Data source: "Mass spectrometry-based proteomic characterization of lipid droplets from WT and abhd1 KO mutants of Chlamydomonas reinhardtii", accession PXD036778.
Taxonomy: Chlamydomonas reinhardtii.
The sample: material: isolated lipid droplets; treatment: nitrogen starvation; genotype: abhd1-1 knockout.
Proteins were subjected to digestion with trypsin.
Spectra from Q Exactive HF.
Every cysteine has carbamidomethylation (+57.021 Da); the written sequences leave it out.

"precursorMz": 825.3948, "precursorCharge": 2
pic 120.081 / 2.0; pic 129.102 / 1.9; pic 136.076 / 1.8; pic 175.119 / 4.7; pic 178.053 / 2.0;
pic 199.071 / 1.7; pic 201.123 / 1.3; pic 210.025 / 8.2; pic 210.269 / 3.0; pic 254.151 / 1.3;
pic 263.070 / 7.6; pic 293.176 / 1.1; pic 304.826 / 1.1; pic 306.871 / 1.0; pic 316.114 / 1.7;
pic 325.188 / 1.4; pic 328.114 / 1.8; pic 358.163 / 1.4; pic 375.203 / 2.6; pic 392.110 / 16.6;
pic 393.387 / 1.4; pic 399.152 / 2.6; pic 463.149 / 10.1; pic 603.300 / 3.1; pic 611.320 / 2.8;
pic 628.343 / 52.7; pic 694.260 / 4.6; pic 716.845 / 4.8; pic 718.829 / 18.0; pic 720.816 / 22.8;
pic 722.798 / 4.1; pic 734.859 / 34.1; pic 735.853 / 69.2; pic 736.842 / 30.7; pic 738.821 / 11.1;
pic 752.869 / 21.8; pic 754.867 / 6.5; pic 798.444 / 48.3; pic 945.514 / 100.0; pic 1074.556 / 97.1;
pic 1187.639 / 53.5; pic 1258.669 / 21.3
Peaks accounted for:
- y_1 +R, 175.12
- y_3 +AE, 375.20
- y_6 +PGV, 628.34
- y_8 +GL, 798.44
- y_9 +F, 945.51
- y_10 +E, 1074.56
- y_11 +L, 1187.64
- y_12 +A, 1258.67
- b_2 +M[Oxidation]D, 263.07
- b_3 +E, 392.11
- b_4 +A, 463.15
- y_6-NH3, 611.32
- b_2-CH4SO, 199.07
- b_3-CH4SO, 328.11
- b_4-CH4SO, 399.15
- int. PGV, 254.15
- int. DEA, 316.11
- int. GLPG, 325.19
- F immonium, 120.08
Peptide matches:
1. M[Oxidation]DEALEFGLPGVAER (near certain)
Modified residues: oxidation on M1; Calculated mass: 1648.7767 Da; Share of listed intensity explained: 63%; Backbone bonds with an ion: 9 of 14; Source protein: AAA+ ATPase domain-containing protein (CHLRE_03g144967v5, A0A2K3DV76); Residues: 472-486; Measured neutral mass: 1648.775 Da; Residues whose order the peaks leave open: M1-D2, G8-L9, P10-V12, A13-E14